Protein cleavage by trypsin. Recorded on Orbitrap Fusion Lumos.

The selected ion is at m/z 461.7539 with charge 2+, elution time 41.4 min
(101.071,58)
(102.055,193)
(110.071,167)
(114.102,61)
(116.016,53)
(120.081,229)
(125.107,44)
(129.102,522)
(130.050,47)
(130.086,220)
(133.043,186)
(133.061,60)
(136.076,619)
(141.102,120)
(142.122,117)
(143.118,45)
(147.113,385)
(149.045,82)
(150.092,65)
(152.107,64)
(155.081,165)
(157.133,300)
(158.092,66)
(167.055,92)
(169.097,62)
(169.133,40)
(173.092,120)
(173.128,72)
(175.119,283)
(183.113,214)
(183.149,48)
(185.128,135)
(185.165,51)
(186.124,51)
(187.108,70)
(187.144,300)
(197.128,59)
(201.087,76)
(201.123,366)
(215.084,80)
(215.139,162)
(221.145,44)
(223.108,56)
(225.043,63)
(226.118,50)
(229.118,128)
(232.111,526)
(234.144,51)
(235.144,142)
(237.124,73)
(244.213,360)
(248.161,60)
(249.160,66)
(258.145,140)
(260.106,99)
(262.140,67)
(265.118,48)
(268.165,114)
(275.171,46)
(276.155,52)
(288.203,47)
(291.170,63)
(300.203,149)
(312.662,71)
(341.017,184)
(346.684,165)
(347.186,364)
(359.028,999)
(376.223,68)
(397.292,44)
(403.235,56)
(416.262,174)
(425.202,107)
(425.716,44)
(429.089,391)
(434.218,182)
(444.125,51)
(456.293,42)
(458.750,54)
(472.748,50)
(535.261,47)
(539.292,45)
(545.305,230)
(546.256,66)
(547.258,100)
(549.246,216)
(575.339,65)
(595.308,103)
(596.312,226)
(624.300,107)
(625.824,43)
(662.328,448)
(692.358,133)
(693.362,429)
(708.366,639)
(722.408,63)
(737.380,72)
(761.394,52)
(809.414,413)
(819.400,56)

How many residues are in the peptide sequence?
It contains 7 residues.

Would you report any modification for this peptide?
No modification to report.

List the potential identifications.
  LTYEQIR, 0.99

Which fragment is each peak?
101.071 imm(Q), 102.055 imm(E), 136.076 imm(Y), 158.092 y(1)-NH3+, 175.119 y(1)+, 187.144 a(2)+, 197.128 b(2)-H2O+, 215.139 b(2)+, 288.203 y(2)+, 416.262 y(3)+, 545.305 y(4)+, 708.366 y(5)+, 809.414 y(6)+

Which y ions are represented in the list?
y1, y2, y3, y4, y5 and y6.

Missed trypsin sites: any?
Zero missed sites.

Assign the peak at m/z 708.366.
Peak at m/z 708.366, assigned y(5)+: the last 5 residues (YEQIR), charge 1+.